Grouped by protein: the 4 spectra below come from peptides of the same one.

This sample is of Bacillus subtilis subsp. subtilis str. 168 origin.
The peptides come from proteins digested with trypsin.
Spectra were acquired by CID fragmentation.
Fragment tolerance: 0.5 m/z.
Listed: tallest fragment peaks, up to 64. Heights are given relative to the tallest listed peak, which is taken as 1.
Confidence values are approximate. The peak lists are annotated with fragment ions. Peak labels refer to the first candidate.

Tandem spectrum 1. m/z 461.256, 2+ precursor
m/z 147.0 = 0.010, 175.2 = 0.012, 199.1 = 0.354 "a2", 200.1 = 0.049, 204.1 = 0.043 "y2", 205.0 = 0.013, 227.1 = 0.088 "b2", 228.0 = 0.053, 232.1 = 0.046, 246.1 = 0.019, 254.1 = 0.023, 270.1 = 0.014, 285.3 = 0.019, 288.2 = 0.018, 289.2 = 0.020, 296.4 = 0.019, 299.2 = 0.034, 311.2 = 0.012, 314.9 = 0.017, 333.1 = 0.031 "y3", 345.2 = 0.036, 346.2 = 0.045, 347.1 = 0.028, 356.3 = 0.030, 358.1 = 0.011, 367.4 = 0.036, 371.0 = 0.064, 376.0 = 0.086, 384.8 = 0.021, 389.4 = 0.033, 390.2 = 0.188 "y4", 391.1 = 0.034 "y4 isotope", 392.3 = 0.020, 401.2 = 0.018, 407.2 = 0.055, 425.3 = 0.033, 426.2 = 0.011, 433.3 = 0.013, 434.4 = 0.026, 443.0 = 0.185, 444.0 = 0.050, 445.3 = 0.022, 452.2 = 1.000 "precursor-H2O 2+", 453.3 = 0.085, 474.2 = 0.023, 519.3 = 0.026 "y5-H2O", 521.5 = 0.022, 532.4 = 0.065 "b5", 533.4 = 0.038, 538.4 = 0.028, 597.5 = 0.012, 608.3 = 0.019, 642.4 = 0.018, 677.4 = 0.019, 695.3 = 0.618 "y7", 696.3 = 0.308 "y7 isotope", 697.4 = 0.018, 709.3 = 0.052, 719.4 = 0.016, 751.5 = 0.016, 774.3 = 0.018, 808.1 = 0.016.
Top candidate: LLSAFGEGK (very high, 99%)

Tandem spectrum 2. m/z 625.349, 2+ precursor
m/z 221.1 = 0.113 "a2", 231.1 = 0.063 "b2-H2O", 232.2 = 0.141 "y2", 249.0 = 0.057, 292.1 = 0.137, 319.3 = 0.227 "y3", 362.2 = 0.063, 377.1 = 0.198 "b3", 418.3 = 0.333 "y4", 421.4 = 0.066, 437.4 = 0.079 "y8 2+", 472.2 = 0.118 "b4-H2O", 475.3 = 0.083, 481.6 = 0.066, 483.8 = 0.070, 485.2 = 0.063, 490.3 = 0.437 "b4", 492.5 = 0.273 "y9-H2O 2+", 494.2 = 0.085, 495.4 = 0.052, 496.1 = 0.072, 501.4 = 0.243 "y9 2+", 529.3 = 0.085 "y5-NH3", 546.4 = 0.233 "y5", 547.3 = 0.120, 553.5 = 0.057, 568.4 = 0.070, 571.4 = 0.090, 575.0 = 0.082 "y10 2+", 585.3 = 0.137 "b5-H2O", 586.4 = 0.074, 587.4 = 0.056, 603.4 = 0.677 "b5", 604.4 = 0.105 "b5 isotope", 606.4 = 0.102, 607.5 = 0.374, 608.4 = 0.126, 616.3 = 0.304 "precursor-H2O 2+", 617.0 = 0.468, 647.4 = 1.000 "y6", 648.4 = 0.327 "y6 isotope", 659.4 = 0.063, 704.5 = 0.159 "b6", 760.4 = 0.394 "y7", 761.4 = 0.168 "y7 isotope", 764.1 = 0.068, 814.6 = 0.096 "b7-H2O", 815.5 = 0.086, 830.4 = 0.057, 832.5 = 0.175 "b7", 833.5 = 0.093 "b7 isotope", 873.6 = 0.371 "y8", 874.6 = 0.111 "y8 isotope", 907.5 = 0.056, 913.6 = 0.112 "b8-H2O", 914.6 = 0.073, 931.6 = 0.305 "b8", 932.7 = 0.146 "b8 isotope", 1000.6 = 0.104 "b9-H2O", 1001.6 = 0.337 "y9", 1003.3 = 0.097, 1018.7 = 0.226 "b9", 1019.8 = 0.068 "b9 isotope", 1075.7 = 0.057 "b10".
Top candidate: TFQLLTQVSGR (very high, 99%)

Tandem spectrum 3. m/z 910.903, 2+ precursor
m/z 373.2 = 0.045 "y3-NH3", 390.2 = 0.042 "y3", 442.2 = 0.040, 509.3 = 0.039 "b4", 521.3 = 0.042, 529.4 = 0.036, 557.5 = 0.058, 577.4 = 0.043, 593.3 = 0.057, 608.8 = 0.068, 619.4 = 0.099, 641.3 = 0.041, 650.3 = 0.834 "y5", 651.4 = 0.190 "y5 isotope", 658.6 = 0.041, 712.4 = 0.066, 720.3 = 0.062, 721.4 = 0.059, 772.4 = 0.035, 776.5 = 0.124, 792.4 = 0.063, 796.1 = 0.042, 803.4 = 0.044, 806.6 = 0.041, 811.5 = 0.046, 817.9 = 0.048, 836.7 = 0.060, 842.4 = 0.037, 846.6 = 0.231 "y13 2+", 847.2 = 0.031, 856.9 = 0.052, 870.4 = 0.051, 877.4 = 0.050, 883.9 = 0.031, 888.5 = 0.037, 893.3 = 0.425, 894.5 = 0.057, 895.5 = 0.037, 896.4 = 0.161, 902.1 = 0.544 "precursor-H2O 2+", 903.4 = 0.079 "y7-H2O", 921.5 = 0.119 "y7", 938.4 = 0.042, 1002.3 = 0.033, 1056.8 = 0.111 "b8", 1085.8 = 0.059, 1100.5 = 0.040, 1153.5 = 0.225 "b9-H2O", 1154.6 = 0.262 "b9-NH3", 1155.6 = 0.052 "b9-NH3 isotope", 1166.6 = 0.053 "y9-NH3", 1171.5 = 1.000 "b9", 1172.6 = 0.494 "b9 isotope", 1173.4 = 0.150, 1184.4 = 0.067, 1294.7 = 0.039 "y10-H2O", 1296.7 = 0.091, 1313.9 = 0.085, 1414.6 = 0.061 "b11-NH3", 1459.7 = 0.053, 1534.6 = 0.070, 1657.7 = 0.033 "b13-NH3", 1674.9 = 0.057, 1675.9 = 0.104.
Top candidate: ESYEEVYRDPYQDK (very high, 99%)

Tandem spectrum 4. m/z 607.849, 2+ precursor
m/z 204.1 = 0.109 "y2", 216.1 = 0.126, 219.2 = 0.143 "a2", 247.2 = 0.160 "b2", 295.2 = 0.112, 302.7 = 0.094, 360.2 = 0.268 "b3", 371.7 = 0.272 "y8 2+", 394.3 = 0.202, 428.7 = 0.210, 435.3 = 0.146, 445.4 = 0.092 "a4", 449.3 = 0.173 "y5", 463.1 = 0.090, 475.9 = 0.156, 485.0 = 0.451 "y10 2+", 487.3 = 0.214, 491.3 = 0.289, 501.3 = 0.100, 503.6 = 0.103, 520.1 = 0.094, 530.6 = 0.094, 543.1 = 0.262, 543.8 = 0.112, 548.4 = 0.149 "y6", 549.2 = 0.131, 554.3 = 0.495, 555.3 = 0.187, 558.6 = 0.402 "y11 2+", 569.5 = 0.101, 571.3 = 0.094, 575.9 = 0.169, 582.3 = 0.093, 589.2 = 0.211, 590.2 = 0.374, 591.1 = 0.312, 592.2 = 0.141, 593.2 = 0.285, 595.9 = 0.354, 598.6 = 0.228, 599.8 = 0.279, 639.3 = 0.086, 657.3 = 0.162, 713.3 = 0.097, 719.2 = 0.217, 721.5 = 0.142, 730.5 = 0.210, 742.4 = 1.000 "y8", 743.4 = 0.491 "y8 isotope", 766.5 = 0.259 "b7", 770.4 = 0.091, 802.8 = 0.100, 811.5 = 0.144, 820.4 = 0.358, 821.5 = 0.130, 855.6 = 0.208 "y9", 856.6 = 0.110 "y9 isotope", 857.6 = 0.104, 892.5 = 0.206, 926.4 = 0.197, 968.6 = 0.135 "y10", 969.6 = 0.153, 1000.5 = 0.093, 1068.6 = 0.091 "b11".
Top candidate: VFLLHGVTGSGK (very high, 99%)

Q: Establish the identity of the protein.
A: Replication restart protein PriA (priA, P94461).

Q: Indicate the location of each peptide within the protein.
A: ESYEEVYRDPYQDK (245-258), VFLLHGVTGSGK (290-301), LLSAFGEGK (598-606), TFQLLTQVSGR (648-658).

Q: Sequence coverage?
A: Together they cover 46 out of 805 residues (6%).